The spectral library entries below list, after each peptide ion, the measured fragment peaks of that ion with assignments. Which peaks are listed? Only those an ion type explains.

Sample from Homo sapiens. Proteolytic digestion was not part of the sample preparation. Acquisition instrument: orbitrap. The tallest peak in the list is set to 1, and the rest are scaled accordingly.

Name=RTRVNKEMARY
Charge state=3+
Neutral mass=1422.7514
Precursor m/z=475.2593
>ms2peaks
102.056(0.111) E immonium|112.087(0.268) R-NH3 immonium|136.076(1.000) Y immonium|182.082(0.504) y(1)|207.633(0.130) b(3) 2+|
321.156(0.278) y(2)-NH3|338.183(0.124) y(2)|469.256(0.160) precursor-H2O 3+|496.300(0.277) b(4)-NH3|540.262(0.979) y(4)|
543.799(0.150) b(9) 2+|610.344(0.150) b(5)-NH3|613.330(0.152) b(10)-NH3 2+|669.303(0.742) y(5)|797.404(0.154) y(6)|
1225.656(0.822) b(10)-NH3
Probability correct: 0.99

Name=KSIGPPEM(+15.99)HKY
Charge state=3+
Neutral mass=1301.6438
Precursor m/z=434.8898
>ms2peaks
101.108(0.066) a(1)|104.054(0.118) M immonium|110.072(0.594) H immonium|136.076(1.000) Y immonium|182.082(0.334) y(1)|
310.177(0.410) y(2)|368.228(0.061) b(4)-H2O|369.213(0.072) b(4)-NH3|386.237(0.619) b(4)|447.233(0.179) y(3)|
459.216(0.110) y(7) 2+|483.293(0.080) b(5)|487.725(0.066) y(8) 2+|530.271(0.070) y(4)-CH4SO|639.295(0.068) internal PEM(+15.99)HK|
756.364(0.242) y(6)-CH4SO|820.367(0.270) y(6)|974.448(0.082) y(8)
Probability correct: 0.99

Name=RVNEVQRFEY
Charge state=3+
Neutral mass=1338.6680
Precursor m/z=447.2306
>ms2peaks
101.070(0.044) Q immonium|102.056(0.140) E immonium|112.087(0.068) R-NH3 immonium|120.081(0.131) F immonium|136.076(0.477) Y immonium|
182.082(0.341) y(1)|228.183(0.018) a(2)|256.177(0.061) b(2)|277.120(0.028) internal FE|285.168(0.052) internal QR|
293.114(0.051) y(2)-H2O|342.226(0.019) a(3)|353.194(0.019) b(3)-NH3|370.221(0.230) b(3)|471.269(0.336) a(4)|
482.245(0.026) b(4)-NH3|499.262(1.000) b(4)|561.277(0.109) internal QRFE|570.338(0.019) a(5)|598.333(0.037) b(5)|
614.296(0.107) y(4)|724.343(0.094) y(5)-H2O|725.331(0.112) y(5)-NH3|742.353(0.681) y(5)|841.428(0.041) y(6)|
882.500(0.094) b(7)|1158.606(0.180) b(9)|1339.681(0.233) precursor
Probability correct: 0.99

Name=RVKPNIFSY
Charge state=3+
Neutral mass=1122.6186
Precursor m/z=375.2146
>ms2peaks
84.082(0.047) K-NH3 immonium|86.097(0.361) L/I immonium|112.087(0.011) R-NH3 immonium|120.081(0.335) F immonium|136.076(1.000) Y immonium|
182.082(0.300) y(1)|212.103(0.052) internal PN|256.178(0.038) b(2)|269.113(0.031) y(2)|325.188(0.013) internal PNI|
346.213(0.011) b(6)-NH3 2+|578.338(0.030) b(5)-NH3|595.367(0.036) b(5)
Probability correct: 0.95

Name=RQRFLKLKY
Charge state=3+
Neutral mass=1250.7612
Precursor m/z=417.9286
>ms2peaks
101.108(0.020) K immonium|120.081(0.096) F immonium|136.076(0.976) Y immonium|182.082(0.455) y(1)|221.138(0.029) b(3) 2+|
242.186(0.063) internal LK|293.151(0.015) y(2)-NH3|310.175(0.064) y(2)|351.214(0.016) b(5) 2+|406.749(0.040) b(6)-NH3 2+|
411.928(0.022) precursor-H2O 3+|571.314(0.017) b(4)-NH3|684.395(0.070) b(5)-NH3|701.420(0.017) b(5)|812.490(0.063) b(6)-NH3|
829.516(0.387) b(6)|914.606(0.233) a(7)|924.591(0.134) b(7)-H2O|925.573(0.057) b(7)-NH3|942.599(0.148) b(7)|
1053.668(0.123) b(8)-NH3|1070.696(1.000) b(8)|1251.772(0.631) precursor
Probability correct: 0.99

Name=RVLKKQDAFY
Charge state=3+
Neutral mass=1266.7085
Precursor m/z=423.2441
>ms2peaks
101.072(0.048) Q immonium|112.088(0.019) R-NH3 immonium|120.081(0.554) F immonium|136.076(1.000) Y immonium|159.077(0.026) internal DA-CO|
182.082(0.735) y(1)|187.072(0.015) internal DA|228.183(0.020) a(2)|239.150(0.015) b(2)-NH3|244.093(0.020) internal QD|
256.177(0.063) b(2)|313.230(0.012) b(5) 2+|315.131(0.023) internal QDA|329.150(0.031) y(2)|341.267(0.040) a(3)|
369.262(0.103) b(3)|425.769(0.015) b(7)-H2O 2+|434.774(0.033) b(7) 2+|461.778(0.035) b(8)-NH3 2+|480.327(0.012) b(4)-NH3|
497.356(0.101) b(4)|534.819(0.012) b(9)-H2O 2+|535.315(0.035) b(9)-NH3 2+|625.447(0.046) b(5)|735.498(0.022) b(6)-H2O|
753.507(0.065) b(6)|868.538(0.051) b(7)|939.569(0.185) b(8)|1058.644(0.190) a(9)|1086.644(0.271) b(9)
Probability correct: 0.99